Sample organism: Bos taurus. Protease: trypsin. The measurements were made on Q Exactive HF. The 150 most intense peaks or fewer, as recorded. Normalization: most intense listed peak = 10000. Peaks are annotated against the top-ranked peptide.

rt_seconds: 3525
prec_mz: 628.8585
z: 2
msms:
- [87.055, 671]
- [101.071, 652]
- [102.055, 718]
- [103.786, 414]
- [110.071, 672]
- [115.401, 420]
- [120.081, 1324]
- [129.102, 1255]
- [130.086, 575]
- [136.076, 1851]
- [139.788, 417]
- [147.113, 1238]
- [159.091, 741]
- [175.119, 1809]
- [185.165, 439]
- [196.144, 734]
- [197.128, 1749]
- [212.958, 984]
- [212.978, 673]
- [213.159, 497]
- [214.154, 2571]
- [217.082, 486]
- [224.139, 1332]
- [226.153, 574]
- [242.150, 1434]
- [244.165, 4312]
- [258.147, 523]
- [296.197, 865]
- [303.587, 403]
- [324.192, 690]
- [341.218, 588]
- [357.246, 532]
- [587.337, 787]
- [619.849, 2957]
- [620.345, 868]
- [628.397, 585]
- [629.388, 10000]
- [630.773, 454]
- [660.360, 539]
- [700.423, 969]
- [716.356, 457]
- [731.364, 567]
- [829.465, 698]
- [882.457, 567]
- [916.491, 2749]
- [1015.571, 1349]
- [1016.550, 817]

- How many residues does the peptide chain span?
  The peptide is 11 residues long.

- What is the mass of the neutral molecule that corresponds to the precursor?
  A neutral mass of 1255.702 Da follows from (m/z − 1.00728) × 2.

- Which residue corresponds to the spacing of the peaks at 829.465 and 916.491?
  Gap: 87.026 | Match: serine (S) | Residue mass: 87.032

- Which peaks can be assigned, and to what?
  a1 = 101.071, imm E = 102.055, y1-18 = 129.102, y1-17 = 130.086, y1 = 147.113, LV-28 internal = 185.165, LV internal = 213.159, a2 = 214.154, SE internal = 217.082, b2-18 = 224.139, y2-18 = 226.153, b2 = 242.150, y2 = 244.165, b3-17 = 324.192, b3 = 341.218, y3 = 357.246, y5 = 587.337, p-18^2+ = 619.849, p-18^2+ isotope = 620.345, y6 = 700.423, y7 = 829.465, b8-18 = 882.457, y8 = 916.491, y9 = 1015.571

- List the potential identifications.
  QLVSELETLPK - secure

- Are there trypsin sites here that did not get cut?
  None.

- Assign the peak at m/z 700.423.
  The peak at m/z 700.423 is the ion y6, which here means the last 6 residues (LETLPK), charge 1+.

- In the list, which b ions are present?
  b2 and b3.

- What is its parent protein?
  Coiled-coil domain-containing protein 22 (CCDC22, Q1RMI8), residues 476 to 486.